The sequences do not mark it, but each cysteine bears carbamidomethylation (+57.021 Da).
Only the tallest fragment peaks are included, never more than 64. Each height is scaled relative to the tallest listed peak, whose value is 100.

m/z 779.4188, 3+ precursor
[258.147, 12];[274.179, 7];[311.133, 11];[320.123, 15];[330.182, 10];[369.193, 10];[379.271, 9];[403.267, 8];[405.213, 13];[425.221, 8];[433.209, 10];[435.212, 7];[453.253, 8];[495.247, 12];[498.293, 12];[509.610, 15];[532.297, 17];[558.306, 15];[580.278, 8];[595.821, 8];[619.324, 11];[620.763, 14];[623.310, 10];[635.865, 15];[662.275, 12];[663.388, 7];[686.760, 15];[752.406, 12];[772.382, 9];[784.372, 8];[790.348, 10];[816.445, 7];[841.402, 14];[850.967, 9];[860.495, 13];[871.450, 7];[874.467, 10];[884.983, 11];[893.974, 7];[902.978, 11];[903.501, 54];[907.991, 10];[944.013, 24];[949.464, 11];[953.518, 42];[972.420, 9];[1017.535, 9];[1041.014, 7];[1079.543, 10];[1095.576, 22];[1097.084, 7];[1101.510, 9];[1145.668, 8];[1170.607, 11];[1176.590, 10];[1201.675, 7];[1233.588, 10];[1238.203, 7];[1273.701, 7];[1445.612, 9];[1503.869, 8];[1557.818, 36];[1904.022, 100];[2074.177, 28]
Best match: FDGIVSTITSNGKEIIEEGKAK (fairly high)
PTMs: none; Calculated mass: 2335.2271 Da; Error: +3.2 ppm; Explained intensity: 32%; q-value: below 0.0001; From protein: Gas vesicle protein (SAMN05444388_10552, A0A1M5NN03); Taxon: Flavobacterium johnsoniae; Order not shown by the fragments: F1-D2, V5-I8, T9-N11, G12-E17, G19-A21
Marked peaks: 258.147 = y5-17(2+), 320.123 = b3, 403.267 = y4, 405.213 = a4, 433.209 = b4, 752.406 = y14(2+), 850.967 = y16-17(2+), 893.974 = b17-18(2+), 902.978 = b17(2+), 944.013 = y18-17(2+), 1095.576 = b21(2+), 1201.675 = y11, 1904.022 = y18, 2074.177 = y20

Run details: Sample origin: Flavobacterium johnsoniae. Digestion protease: trypsin. Instrument for these spectra: timsTOF Pro.